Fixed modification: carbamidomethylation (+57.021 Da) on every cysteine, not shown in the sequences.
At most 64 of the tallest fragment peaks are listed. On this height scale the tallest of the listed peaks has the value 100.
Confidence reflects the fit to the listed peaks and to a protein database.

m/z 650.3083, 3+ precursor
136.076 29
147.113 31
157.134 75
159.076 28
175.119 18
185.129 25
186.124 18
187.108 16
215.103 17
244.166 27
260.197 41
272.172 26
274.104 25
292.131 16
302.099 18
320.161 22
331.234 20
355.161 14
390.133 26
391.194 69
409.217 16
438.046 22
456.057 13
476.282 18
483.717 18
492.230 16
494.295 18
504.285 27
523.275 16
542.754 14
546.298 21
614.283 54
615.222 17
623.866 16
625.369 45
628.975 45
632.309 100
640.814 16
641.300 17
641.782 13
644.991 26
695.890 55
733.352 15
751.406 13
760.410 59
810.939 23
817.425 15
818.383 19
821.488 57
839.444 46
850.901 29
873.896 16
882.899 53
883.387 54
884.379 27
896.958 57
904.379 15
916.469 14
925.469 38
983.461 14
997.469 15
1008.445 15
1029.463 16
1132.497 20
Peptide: AIEM(ox)GRDDLDGKPEQMK
Chance of being right: 90%
Also possible: none found
Mods: oxidation on M4
Elemental formula: C79H133N23O30S2
Observed mass: 1947.903 Da
Order not shown by the fragments: A1-I2, M4-D8, L9-D10, P13-M16
Peak assignments: 632.309 is y5; 157.134 is a2; 760.410 is y6; 882.899 is y15++; 628.975 is precursor-CH4SO+++; 147.113 is y1; 850.901 is y15-CH4SO++; 185.129 is b2; 1132.497 is b10; 818.383 is y14++; 409.217 is y7++; 523.275 is y9++; 873.896 is y15-H2O++; 904.379 is b8; 817.425 is y7; 355.161 is int PEQ

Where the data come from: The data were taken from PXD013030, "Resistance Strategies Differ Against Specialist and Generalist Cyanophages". Experimental condition: organism: Synechococcus; treatment: cyanophage infection. Digestion enzyme: trypsin. Acquired on Q Exactive with HCD.